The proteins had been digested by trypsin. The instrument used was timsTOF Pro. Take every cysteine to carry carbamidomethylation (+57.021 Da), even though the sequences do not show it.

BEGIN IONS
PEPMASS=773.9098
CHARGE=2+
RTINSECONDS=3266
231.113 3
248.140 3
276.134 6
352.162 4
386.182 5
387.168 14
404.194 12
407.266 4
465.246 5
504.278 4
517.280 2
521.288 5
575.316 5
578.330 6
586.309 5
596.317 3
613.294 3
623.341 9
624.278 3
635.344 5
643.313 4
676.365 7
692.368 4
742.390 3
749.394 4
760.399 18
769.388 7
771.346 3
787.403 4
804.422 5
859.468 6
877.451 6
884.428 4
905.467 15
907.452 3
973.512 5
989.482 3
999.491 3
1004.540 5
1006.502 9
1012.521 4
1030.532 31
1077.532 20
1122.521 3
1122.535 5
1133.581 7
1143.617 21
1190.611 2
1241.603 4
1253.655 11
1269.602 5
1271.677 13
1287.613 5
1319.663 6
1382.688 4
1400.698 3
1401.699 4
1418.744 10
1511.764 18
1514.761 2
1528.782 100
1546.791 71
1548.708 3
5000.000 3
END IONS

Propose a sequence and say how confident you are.
QFQLGNVHTDFIK, very strong, 99%

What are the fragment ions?
a2 (248.140); b2 (276.134); b3-H2O (386.182); b3-NH3 (387.168); b3 (404.194); y3 (407.266); y4-H2O (504.278); b4 (517.280); y5 (623.341); y6-H2O (742.390); y6 (760.399); y7 (859.468); y8 (973.512); y9-H2O (1012.521); y9 (1030.532); b10-H2O (1122.535); y10 (1143.617); y11-H2O (1253.655); b11-H2O (1269.602); y11 (1271.677); b11 (1287.613); b12-H2O (1382.688); b12 (1400.698); b12 isotope (1401.699); y12 (1418.744)

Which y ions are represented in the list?
y3, y5, y6, y7, y8, y9, y10, y11 and y12.

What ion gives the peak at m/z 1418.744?
At m/z 1418.744 the ion is y12, which denotes the last 12 residues (FQLGNVHTDFIK), charge 1+.

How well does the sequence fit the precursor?
The m/z should be 773.9043 in theory, so the error is +7.2 ppm.